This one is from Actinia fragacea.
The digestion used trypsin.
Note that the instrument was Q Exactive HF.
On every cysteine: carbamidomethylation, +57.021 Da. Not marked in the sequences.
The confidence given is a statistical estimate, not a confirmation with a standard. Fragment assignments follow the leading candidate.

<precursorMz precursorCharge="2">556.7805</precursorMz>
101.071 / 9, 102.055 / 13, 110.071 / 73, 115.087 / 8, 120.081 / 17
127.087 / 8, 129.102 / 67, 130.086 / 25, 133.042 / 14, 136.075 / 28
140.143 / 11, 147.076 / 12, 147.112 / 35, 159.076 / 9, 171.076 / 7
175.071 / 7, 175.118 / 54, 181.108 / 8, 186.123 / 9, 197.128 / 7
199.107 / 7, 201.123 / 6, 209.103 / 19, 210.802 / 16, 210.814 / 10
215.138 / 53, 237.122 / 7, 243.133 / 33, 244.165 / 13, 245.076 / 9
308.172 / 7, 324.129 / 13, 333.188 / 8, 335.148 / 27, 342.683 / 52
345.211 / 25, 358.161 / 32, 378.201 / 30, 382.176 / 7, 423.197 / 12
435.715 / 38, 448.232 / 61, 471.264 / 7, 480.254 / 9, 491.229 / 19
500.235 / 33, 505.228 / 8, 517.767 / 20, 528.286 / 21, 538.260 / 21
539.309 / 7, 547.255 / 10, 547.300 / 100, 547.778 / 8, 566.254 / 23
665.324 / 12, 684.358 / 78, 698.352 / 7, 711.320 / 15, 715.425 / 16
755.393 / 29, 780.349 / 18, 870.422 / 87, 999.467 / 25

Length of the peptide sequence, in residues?
It has 9 residues.

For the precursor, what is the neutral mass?
The expression (m/z − 1.00728) × 2 evaluates to 1111.546 Da.

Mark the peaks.
* 175.118 = y1 +R
* 335.148 = y2 +C
* 448.232 = y3 +I
* 547.300 = y4 +V
* 684.358 = y5 +H
* 342.683 = y5^2+
* 755.393 = y6 +A
* 378.201 = y6^2+
* 870.422 = y7 +D
* 435.715 = y7^2+
* 999.467 = y8 +E
* 500.235 = y8^2+
* 243.133 = b2 +LE
* 358.161 = b3 +D
* 566.254 = b5 +AH
* 665.324 = b6 +V
* 491.229 = y8-H2O^2+
* 215.138 = a2
* 538.260 = a5
* 547.778 = precursor-H2O^2+
* 181.108 = internal AH-CO
* 209.103 = internal AH
* 245.076 = internal ED
* 308.172 = internal AHV
* 324.129 = internal DAH
* 423.197 = internal DAHV
* 102.055 = immonium E
* 110.071 = immonium H
* 133.042 = immonium C(cam)

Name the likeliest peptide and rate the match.
LEDAHVICR (prob. 0.99)

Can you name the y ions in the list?
y1, y2, y3, y4, y5, y6, y7 and y8.